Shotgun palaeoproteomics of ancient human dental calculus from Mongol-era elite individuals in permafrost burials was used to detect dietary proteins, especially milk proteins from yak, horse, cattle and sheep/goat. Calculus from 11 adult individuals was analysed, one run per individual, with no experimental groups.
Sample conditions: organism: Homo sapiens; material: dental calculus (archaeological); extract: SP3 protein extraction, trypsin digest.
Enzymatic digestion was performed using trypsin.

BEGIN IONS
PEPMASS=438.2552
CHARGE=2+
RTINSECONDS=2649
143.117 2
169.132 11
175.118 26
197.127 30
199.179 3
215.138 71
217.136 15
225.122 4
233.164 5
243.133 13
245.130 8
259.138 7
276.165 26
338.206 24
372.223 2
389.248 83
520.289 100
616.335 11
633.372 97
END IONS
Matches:
  EILMLTR [confident, 99%]
Mods: none
Matched intensity: 88%
Neutral mass: 874.496 Da
Residues the ladder does not order: E1-I2
Matched peaks:
175.12: y(1)
276.17: y(2)
389.25: y(3)
520.29: y(4)
633.37: y(5)
243.13: b(2)
259.14: y(2)-NH3
372.22: y(3)-NH3
225.12: b(2)-H2O
338.21: b(3)-H2O
215.14: a(2)
217.14: internal LM-CO
245.13: internal LM